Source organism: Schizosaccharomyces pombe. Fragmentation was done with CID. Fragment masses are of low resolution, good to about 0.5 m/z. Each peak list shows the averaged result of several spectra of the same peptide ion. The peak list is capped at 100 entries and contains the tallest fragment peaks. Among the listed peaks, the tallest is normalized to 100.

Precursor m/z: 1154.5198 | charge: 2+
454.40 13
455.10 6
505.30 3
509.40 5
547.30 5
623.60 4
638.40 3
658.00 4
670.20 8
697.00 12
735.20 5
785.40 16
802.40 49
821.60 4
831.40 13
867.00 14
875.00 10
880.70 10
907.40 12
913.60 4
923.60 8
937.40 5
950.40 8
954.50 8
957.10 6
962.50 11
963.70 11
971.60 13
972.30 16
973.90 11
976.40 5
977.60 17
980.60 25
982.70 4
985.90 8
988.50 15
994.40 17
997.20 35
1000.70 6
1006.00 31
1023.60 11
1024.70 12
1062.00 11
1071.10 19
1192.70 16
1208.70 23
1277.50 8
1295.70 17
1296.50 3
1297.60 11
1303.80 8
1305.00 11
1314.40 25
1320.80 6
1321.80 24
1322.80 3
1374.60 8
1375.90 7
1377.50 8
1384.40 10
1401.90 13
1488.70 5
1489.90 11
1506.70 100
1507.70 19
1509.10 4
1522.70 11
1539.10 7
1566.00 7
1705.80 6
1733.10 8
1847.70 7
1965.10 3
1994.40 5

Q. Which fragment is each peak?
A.
455.10 a5
785.40 y7-NH3
802.40 y7
867.00 b17++
907.40 b9
957.10 y18++
976.40 b10-H2O
977.60 b10-NH3
980.60 b19++
988.50 y9
994.40 b10
1192.70 b12
1297.60 y12-NH3
1303.80 b13-NH3
1314.40 y12
1320.80 b13
1377.50 b14
1488.70 b15-H2O
1506.70 b15
1507.70 b15 isotope

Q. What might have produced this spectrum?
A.
1. NPSPSSSIHSPTQGEPENISEN 0.99